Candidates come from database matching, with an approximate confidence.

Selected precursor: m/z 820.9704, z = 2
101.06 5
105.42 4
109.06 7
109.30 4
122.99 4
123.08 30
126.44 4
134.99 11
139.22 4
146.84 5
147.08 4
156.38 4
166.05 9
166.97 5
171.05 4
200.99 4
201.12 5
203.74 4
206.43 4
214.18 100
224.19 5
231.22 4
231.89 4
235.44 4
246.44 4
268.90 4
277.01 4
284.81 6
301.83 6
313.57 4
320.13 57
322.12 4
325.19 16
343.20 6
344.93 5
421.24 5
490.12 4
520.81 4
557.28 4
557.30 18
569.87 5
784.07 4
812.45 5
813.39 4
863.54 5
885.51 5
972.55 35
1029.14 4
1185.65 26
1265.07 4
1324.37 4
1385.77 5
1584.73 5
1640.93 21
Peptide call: AAISINVSTVKPLGDR (0.90)
Molecular formula: C71H125N21O23; Mass error: +0.3 ppm; Share of listed intensity explained: 26%; Protein match: Co-chaperonin GroES (groES, Q05971); Location: 2-17; Taxon: Synechocystis sp.; Observed mass: 1639.926 Da
Fragment assignments: 557.30 y5+ | 885.51 y8+ | 972.55 y9+ | 1185.65 y11+ | 1385.77 y13+ | 343.20 b4+ | 325.19 b4-H2O+ | 812.45 p-NH3++ | 1640.93 p+

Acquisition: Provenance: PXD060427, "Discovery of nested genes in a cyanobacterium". Source species: Synechocystis sp. PCC 6803. Sample details: strain: PCC 6803 wild type; material: cells; genotype: wild type carrying rhamnose-inducible FLAG-tagged protein plasmid; medium: CD medium, high-density cultivation; time: 24 h after rhamnose induction; extract: anti-FLAG co-immunoprecipitation eluate. Peptides were produced with trypsin as the protease. What were the spectra measured on? Q Exactive HF. Fragment peaks have been charge-reduced to 1+ wherever their charge could be determined.